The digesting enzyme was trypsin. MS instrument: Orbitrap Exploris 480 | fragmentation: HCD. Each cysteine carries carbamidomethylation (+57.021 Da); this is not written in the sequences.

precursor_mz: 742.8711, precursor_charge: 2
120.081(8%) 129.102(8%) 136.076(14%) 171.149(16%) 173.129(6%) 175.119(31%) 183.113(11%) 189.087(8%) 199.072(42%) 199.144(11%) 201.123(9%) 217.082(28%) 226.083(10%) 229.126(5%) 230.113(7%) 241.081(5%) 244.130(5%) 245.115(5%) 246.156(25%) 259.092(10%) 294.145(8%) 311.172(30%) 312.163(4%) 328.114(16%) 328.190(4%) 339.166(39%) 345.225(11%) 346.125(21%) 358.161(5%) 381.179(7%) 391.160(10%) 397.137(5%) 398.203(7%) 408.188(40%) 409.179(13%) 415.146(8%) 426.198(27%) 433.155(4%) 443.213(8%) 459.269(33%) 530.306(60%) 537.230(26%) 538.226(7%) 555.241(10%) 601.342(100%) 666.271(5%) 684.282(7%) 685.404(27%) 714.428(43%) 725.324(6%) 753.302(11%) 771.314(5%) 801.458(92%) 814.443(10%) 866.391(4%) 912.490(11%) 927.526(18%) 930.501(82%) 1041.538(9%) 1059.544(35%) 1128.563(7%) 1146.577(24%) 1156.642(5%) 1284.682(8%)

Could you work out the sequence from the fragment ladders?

Precursor (2+) at m/z 742.8711: neutral mass 1483.728 Da.

y series | from C-terminus | start H2O + H+ (19.018):
y1 175.119: +156.101 = R
y2 246.156: +71.037 = A
y3 345.225: +99.069 = V
y4 459.269: +114.044 = N
y5 530.306: +71.037 = A
y6 601.342: +71.036 = A
y7 714.428: +113.086 = L/I
y8 801.458: +87.030 = S
y9 930.501: +129.043 = E
y10 1059.544: +129.043 = E
y11 1146.577: +87.033 = S
Intact peptide (MH+) less the final y ion: 338.16 = unidentified residues

Start at 1.007 (a proton) and follow the b series from the N-terminus:
b(n) 226.083: +225.076 = unidentified residues
b(n) 339.166: +113.083 = L/I
b(n) 426.198: +87.032 = S
b(n) 555.241: +129.043 = E
b(n) 684.282: +129.041 = E
b(n) 771.314: +87.032 = S

Sequence with mass gaps: (225.076 Da)LSEESLAANVAR. Leu and Ile weigh the same, so both are written L.

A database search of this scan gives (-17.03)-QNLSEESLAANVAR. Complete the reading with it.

The gap of 225.076 is (-17.03)-QN, calculated 225.075.
Its calculated mass is 1483.727 Da, and the precursor gives 1483.728.

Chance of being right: 0.99
Labelled peaks: 173.13 = internal LS-CO | 175.12 = y1 | 183.11 = internal LS-H2O | 189.09 = internal SE-CO | 199.07 = internal SE-H2O | 201.12 = internal LS | 217.08 = internal SE | 226.08 = b2 | 241.08 = internal EE-H2O | 246.16 = y2 | 259.09 = internal EE | 311.17 = a3 | 328.11 = internal SEE-H2O | 339.17 = b3 | 345.23 = y3 | 346.13 = internal SEE | 398.20 = a4 | 408.19 = b4-H2O | 426.20 = b4 | 433.16 = internal SEES | 459.27 = y4 | 530.31 = y5 | 537.23 = b5-H2O | 555.24 = b5 | 601.34 = y6 | 666.27 = b6-H2O | 684.28 = b6 | 714.43 = y7 | 753.30 = b7-H2O | 771.31 = b7 | 801.46 = y8 | 866.39 = b8-H2O | 912.49 = y9-H2O | 930.50 = y9 | 1041.54 = y10-H2O | 1059.54 = y10 | 1128.56 = y11-H2O | 1146.58 = y11